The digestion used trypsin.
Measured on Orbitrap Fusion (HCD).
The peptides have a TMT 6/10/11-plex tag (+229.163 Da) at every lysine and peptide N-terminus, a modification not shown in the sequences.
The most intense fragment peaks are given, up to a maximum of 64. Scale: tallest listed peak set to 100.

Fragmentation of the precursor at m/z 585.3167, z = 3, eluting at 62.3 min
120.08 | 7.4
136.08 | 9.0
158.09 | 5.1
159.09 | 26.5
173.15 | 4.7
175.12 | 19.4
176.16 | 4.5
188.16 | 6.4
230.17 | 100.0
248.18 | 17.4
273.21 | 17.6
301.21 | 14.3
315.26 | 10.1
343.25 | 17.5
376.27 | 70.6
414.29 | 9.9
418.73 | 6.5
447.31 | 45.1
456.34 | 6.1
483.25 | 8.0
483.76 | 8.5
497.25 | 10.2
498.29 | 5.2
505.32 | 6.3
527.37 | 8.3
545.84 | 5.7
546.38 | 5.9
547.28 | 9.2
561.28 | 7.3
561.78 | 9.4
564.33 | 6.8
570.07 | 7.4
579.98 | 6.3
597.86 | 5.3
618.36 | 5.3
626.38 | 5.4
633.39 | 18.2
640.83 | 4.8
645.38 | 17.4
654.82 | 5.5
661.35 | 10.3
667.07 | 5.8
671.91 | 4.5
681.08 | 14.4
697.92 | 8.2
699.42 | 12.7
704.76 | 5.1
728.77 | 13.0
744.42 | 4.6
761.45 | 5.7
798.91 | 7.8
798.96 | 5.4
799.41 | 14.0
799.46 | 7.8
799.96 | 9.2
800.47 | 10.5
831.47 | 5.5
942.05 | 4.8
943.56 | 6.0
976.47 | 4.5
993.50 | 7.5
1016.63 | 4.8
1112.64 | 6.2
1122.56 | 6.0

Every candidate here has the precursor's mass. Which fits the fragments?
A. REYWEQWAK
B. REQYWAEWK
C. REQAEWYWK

A, i.e. REYWEQWAK.

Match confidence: high
Peak labels:
* 376.27 = y1 +K
* 447.31 = y2 +A
* 633.39 = y3 +W
* 761.45 = y4 +Q
* 993.50 = b5
* 497.25 = b5^2
* 561.28 = b6^2 +Q
* 744.42 = y4-17
* 498.29 = b2-17
* 661.35 = b3-17
* 976.47 = b5-17
* 136.08 = Imm-Y
* 159.09 = Imm-W
* 230.17 = whole tag
* 561.78 = b6^2 M+1